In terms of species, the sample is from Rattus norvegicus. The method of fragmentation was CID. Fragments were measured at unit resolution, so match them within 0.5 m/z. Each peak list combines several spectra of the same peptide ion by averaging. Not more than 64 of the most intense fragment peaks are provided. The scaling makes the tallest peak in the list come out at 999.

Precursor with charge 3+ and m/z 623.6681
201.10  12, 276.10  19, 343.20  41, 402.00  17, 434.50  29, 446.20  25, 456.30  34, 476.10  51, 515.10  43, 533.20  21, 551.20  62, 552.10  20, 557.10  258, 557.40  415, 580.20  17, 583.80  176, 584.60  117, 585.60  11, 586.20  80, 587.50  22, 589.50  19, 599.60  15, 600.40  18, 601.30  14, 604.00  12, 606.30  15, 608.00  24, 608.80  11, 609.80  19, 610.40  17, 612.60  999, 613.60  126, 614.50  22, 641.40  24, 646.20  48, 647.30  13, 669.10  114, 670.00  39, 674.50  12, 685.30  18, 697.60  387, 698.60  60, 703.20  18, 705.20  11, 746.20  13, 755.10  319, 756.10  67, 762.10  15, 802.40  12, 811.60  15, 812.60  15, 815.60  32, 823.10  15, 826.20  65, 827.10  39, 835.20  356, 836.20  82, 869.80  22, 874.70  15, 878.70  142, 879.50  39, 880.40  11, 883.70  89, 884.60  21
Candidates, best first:
1) LSC(cam)DGLGPSDLLGKPLAR, confident
Mods: carbamidomethylation on C3
Formula: C80H137N23O26S
Explained intensity: 62%
Cleavages seen: 9 of 17
Protein: cGMP-dependent 3',5'-cyclic phosphodiesterase (Pde2a, Q01062)
Taxon: Rattus norvegicus
Residues whose order the peaks leave open: P8-L12, G13-K14, P15-R18
Peak labels: 456.30 [y4], 641.40 [y6], 583.80 [y11++], 612.60 [y12++], 669.10 [y13++], 697.60 [y14++], 755.10 [y15++], 835.20 [y16++], 557.10 [y16+++], 878.70 [y17++], 586.20 [y17+++], 476.10 [b4], 533.20 [b5], 646.20 [b6], 515.10 [b5-H2O], 647.30 [b6 isotope]